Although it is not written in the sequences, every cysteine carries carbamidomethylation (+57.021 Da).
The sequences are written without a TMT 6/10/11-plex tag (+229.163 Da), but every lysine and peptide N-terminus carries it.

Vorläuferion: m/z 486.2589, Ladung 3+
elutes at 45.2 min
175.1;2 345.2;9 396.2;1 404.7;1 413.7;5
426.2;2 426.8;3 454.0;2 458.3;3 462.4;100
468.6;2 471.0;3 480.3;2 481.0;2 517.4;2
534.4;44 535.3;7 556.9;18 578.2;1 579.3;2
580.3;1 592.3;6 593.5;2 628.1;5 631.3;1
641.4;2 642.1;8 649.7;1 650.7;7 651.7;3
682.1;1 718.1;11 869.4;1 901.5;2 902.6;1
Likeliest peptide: unassigned
Observed mass: 1455.755 Da

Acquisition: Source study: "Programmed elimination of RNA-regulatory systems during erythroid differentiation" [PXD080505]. Species in the dataset: Homo sapiens and Mus musculus. Protease for the digest: trypsin. Frag. method: CID. Fragment masses are of low resolution, good to about 0.5 m/z.